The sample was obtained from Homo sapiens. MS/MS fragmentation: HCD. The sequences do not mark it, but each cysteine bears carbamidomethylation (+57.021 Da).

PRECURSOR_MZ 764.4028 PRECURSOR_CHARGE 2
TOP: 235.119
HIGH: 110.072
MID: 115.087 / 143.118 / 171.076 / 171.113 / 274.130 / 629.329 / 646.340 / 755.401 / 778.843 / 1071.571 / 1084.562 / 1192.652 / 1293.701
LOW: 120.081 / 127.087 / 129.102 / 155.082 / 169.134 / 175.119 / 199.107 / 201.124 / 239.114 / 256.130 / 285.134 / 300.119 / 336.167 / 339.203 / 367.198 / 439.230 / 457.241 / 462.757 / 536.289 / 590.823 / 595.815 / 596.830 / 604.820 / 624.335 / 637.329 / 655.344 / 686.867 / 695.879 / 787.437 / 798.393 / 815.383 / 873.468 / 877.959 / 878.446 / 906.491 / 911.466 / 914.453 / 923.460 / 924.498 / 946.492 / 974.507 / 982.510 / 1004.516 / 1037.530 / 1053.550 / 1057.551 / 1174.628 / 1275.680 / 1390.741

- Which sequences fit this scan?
  HPTPLALGHFHTVT
Confidence in the match: high

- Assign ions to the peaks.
  b2 = 235.119; immonium H = 110.072; y11 = 1192.652; b12-18^2 = 646.340; p-18^2 = 755.401; int(LG-28) = 143.118; b10 = 1071.571; int(LG) = 171.113; y12 = 1293.701; y12-18 = 1275.680; y4 = 457.241; y13^2 = 695.879; y2-18 = 201.124; b10-18 = 1053.550; y11^2 = 596.830; b11^2 = 604.820; y7 = 798.393; y9 = 982.510; y13 = 1390.741; int(PT) = 199.107; b11-18^2 = 595.815; immonium F = 120.081; b12^2 = 655.344; b9 = 924.498; b3 = 336.167; y11-18 = 1174.628; b9^2 = 462.757; int(HF) = 285.134; b9-18 = 906.491; b10^2 = 536.289; y13-18^2 = 686.867; int(HT) = 239.114; y8 = 911.466; y4-18 = 439.230; b8 = 787.437

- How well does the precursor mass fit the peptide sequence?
  Compared with the calculated m/z (764.4070), the error amounts to -5.5 ppm.

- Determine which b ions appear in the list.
  b2, b3, b8, b9, b10, b11 and b12.

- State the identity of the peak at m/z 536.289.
  m/z 536.289 is assigned as b10^2, that is, the first 10 residues (HPTPLALGHF), charge 2+.

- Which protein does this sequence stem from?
  Basement membrane-specific heparan sulfate proteoglycan core protein (HSPG2, P98160), residues 3748 to 3761.